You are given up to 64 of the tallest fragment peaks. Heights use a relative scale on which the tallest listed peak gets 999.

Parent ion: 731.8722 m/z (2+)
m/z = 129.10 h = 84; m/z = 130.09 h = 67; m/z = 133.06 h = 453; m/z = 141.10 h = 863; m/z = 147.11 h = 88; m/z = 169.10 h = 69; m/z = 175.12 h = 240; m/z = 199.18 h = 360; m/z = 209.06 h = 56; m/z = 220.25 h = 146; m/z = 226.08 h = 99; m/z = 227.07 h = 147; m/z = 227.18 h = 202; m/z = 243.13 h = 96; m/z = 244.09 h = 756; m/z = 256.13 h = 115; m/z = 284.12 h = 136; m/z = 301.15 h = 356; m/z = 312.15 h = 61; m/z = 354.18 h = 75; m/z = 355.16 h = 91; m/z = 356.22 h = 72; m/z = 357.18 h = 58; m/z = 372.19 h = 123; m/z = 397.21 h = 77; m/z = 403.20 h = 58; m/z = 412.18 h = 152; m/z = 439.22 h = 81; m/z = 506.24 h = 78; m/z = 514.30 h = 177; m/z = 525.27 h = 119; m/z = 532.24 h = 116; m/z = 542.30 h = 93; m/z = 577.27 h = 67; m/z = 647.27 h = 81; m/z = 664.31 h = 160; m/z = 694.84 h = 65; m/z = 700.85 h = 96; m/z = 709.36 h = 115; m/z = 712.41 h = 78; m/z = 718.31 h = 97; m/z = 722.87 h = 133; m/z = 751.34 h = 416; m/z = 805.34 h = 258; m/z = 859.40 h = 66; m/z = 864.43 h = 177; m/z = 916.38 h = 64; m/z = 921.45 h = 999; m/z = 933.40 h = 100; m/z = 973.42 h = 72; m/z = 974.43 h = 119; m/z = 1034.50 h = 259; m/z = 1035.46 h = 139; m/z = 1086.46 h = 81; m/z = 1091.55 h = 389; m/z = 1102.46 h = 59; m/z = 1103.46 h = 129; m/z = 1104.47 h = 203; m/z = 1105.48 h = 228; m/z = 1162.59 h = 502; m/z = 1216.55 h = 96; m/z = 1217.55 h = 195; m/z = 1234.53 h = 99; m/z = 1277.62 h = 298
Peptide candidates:
1) [Carbamidomethyl]-KDAGLGLSSAAMER, probability 50%
2) K[Carbamidomethyl]DAGLGLSSAAMER, probability 40%
Interpreted peaks, taking the likeliest candidate: y1 = 175.12; y4 = 506.24; y5 = 577.27; y6 = 664.31; y7 = 751.34; y8 = 864.43; y9 = 921.45; y11 = 1091.55; y12 = 1162.59; y13 = 1277.62; b2 = 301.15; b3 = 372.19; b7 = 712.41; b2-NH3 = 284.12; b3-H2O = 354.18; b3-NH3 = 355.16; b4-NH3 = 412.18; b5-NH3 = 525.27; parent-H2O++ = 722.87; int. DAG = 244.09; int. DAGL = 357.18

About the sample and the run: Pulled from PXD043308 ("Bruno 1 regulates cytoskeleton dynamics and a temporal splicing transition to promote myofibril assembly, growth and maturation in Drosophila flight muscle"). The sample was prepared from Drosophila melanogaster. The study examines how the CELF family RNA-binding protein Bruno 1 (Bru1) controls myofibril assembly, growth and maturation and a developmental splicing transition in Drosophila indirect flight muscle. Whole-proteome label-free mass spectrometry compared control (w1118) and bru1 mutant (bru1M2) flight muscle at 72 h after puparium formation and in 1-day adults, with 4 biological replicates per genotype, alongside mRNA-Seq. Sample details: material: flight muscle. Protease used: trypsin. Spectra were acquired by HCD fragmentation; the instrument was Q Exactive HF.